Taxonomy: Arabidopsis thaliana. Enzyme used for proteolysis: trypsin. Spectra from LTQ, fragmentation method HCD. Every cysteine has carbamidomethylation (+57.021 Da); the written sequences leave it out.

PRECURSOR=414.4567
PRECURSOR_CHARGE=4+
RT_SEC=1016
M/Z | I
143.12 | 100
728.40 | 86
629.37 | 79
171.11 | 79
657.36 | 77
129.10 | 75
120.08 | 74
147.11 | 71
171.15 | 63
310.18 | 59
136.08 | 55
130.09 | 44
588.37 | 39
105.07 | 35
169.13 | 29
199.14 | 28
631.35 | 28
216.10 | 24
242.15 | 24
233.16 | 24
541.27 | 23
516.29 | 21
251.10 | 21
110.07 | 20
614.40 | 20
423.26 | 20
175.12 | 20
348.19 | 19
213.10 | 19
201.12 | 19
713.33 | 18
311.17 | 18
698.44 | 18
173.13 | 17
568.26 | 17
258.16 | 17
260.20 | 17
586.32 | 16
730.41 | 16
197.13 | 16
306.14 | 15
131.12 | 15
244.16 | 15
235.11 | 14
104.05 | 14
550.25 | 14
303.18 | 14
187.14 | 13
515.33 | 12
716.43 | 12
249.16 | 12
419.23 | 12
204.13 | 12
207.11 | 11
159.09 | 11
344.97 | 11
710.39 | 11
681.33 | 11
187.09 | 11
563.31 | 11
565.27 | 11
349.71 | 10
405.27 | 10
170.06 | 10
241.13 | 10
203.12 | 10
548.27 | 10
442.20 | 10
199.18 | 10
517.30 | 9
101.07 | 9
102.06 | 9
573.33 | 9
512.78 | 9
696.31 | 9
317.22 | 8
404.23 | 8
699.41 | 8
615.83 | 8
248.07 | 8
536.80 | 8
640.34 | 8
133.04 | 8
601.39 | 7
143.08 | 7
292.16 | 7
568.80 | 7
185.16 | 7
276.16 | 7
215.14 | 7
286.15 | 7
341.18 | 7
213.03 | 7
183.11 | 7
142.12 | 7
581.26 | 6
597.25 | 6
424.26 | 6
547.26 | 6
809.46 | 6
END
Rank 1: LSCGTGGM(ox)HHDLLLK (fairly high)
PTMs: oxidation on M8
Chemical formula: C69H115N21O22S2
Theoretical neutral mass: 1653.7967 Da
Precursor mass error: +0.6 ppm
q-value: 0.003
Residues whose order the peaks leave open: L1-S2, C3-T5, G6-H10, D11-L12
Identified fragments: 147.11 y1; 260.20 y2; 187.14 y3^2; 601.39 y5; 568.80 y10^2; 201.12 b2; 129.10 y1-H2O; 130.09 y1-NH3; 536.80 y10-CH4SO^2; 183.11 b2-H2O; 173.13 a2; 104.05 immonium M; 110.07 immonium H; 133.04 immonium C(cam)